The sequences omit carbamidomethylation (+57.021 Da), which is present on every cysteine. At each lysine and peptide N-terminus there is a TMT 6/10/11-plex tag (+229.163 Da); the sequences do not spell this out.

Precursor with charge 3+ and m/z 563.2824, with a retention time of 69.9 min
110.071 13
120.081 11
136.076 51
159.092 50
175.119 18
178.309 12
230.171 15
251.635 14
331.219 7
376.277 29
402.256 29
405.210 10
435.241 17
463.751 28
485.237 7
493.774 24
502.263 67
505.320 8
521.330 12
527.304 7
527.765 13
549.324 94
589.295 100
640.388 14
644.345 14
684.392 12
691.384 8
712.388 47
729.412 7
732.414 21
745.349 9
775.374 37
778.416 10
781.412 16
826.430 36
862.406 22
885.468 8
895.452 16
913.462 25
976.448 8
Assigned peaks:
y1 +R: 175.119
y3 +TE: 405.210
y4 +P: 502.263
y4^2: 251.635
y5 +S: 589.295
y6 +W: 775.374
y7 +S: 862.406
y8 +N: 976.448
b1 +T: 331.219
b2 +A: 402.256
b3 +F: 549.324
b4 +Y: 712.388
b5 +N: 826.430
b6 +S: 913.462
y4-NH3: 485.237
b6-H2O: 895.452
a3: 521.330
a4: 684.392
a6: 885.468
F immonium: 120.081
Y immonium: 136.076
W immonium: 159.092
intact tag: 230.171
Shortlist:
- TAFYNSWSPTER	near certain
Modified residues: only the fixed ones; Formula: C74[13C]4H111N18[15N]O23; Calculated monoisotopic mass: 1686.8205 Da; Matched intensity: 74%; Backbone bonds with an ion: 10 of 11; Observed mass: 1686.825 Da

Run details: Organism: Arabidopsis thaliana. The sample: strain: Col-4; material: seedlings; genotype: wild type; medium: half-strength Murashige and Skoog, 1% sucrose, agar; fraction: 5. The digestion used trypsin. The instrument in this experiment was Orbitrap Fusion Lumos; ions were fragmented by HCD.